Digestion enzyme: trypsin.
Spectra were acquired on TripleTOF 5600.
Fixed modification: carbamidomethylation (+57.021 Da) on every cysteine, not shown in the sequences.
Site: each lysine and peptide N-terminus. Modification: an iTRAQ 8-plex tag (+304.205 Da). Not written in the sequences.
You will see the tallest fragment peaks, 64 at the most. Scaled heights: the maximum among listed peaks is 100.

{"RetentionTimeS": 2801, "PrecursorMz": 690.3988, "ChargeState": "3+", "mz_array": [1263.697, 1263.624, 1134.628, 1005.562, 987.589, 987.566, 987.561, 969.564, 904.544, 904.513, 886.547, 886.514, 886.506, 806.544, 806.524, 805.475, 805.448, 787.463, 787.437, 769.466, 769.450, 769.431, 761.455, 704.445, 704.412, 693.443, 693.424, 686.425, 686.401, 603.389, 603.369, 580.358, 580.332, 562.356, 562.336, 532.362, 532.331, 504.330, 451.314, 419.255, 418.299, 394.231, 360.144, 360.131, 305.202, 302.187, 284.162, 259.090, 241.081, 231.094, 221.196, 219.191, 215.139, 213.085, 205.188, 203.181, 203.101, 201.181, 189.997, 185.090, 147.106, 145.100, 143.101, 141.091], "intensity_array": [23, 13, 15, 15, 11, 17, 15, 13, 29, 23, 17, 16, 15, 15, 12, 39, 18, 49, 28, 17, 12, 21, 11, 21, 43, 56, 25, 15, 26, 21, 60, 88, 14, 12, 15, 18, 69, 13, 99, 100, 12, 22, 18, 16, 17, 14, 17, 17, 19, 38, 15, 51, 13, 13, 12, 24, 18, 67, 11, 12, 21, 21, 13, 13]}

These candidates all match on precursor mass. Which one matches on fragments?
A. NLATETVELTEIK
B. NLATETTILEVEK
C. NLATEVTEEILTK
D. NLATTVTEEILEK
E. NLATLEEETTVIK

Candidate D, NLATTVTEEILEK. Compare the matched b and y ions: 7 for A, 7 for B, 6 for C, 13 for D and 7 for E.

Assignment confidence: firm
Peak annotations: b1 = 419.255, y1 = 451.314, y2 = 580.358, b2 = 532.331, b3 = 603.369, y3 = 693.443, b5-H2O = 787.463, b4 = 704.412, b5 = 805.475, internal TE = 231.094, b6 = 904.544, b9 = 1263.697, y11(2+) = 769.431, internal EE-H2O = 241.081, internal TT = 203.101, internal EE = 259.090, b6-H2O = 886.514, b4-H2O = 686.425, b8 = 1134.628, internal TE-H2O = 213.085, y4 = 806.524, y2-H2O = 562.356, internal TT-H2O = 185.090, b7-H2O = 987.589